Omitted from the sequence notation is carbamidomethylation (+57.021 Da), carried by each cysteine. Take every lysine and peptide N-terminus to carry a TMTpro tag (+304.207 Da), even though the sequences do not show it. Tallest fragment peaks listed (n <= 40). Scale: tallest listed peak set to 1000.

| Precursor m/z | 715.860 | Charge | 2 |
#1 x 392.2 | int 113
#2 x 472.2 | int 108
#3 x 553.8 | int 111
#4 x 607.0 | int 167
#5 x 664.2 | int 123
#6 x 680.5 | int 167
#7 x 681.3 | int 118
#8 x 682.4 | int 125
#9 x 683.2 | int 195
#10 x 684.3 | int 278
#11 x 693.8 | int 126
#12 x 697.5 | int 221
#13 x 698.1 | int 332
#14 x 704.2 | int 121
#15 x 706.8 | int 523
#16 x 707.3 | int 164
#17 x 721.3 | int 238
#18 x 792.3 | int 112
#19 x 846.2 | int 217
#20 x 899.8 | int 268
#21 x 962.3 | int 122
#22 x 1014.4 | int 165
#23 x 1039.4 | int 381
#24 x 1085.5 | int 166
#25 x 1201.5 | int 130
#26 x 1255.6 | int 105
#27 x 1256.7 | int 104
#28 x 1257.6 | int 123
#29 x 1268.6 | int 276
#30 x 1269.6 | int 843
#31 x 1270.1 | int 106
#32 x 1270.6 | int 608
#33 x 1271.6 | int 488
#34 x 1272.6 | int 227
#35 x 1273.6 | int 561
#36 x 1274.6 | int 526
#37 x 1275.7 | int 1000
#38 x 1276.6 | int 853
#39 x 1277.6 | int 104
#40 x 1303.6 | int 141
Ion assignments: 607.0 y7, 664.2 y8 +G, 721.3 y9 +G, 1039.4 y13, 392.2 b1 +S, 1085.5 b10, 704.2 y9-NH3, 682.4 a5, 706.8 parent-H2O++
Interpretation: SGGGFGGGGFGGGR 90%
Modified residues: only the fixed ones | Share of listed intensity explained: 18% | Bond coverage: 5 of 13 | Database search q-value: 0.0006 | From protein: Keratin, type II cytoskeletal 2 epidermal (KRT2, P35908) | Protein's organism: Homo sapiens | Residues the ladder does not order: G2-F5, G8-F10, G11-R14

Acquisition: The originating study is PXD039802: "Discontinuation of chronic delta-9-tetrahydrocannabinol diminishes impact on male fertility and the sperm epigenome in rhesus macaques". The origin of the sample is Macaca mulatta. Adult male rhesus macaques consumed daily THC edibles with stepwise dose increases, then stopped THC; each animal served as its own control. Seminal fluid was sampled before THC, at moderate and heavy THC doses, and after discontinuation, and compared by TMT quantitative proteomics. The sample: run type: fraction series; material: seminal fluid; mixed conditions: pre-THC, moderate THC, heavy THC and post-discontinuation samples plus pooled reference. Proteolysis was carried out with trypsin. The spectra were recorded on Orbitrap Fusion. Fragment m/z values are accurate only to about 0.5.